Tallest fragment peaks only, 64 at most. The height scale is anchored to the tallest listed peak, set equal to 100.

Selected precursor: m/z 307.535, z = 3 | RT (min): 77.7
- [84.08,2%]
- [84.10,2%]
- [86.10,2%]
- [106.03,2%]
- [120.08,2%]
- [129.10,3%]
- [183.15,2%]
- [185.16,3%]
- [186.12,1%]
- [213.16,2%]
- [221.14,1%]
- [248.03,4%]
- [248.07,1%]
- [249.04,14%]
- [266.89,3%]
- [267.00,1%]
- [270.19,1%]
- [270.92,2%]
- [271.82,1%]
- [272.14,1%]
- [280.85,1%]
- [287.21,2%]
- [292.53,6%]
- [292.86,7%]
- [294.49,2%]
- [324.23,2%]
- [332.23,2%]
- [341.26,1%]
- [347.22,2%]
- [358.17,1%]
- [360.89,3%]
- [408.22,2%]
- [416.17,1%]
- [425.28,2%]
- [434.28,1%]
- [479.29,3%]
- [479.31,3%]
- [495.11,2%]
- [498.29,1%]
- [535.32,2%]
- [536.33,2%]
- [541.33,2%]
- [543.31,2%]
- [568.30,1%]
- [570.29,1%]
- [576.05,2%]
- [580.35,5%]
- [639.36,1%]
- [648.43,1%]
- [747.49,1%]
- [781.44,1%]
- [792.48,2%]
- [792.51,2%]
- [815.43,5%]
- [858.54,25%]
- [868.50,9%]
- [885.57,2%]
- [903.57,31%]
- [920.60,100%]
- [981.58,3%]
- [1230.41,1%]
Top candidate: KVITFK(+57.02)K (25%); alternatively KVITFKK(+57.02) (15%)
Measured neutral mass: 919.583 Da
Peak annotations (first sequence): 920.60 [prec+]; 580.35 [y4+]; 129.10 [y1-H2O+]; 479.29 [y3+]; 324.23 [b3-NH3+]; 120.08 [Imm-F]; 84.08 [Imm-K-NH3]; 332.23 [y2+]; 425.28 [b4-NH3+]; 792.51 [y6+]; 347.22 [y5++]; 341.26 [b3+]

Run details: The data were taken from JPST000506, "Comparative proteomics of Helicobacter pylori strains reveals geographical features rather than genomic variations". The sample: organism: Helicobacter pylori. Protein digestion was performed with trypsin.